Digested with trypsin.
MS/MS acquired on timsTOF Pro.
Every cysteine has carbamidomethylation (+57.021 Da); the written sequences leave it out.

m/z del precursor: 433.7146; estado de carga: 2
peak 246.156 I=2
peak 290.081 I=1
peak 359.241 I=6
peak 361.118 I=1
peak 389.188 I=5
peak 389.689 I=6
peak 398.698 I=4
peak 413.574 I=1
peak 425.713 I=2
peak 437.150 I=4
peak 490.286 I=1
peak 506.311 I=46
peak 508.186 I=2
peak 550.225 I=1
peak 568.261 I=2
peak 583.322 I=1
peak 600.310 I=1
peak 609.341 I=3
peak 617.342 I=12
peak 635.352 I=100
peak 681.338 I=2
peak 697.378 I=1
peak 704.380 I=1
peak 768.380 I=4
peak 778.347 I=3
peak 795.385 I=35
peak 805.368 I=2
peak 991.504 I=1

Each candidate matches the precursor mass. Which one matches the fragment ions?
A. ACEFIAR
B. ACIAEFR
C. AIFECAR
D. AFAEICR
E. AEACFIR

Option A. Match counts for b and y ions: 7 for A, 2 for B, 2 for C, 1 for D and 1 for E.

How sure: 0.99
Marked peaks:
- y2, 246.156
- CE internal, 290.081
- y3, 359.241
- b3, 361.118
- y6-18^2+, 389.188
- CEF internal, 437.150
- y4, 506.311
- b4, 508.186
- y5-18, 617.342
- y5, 635.352
- y6, 795.385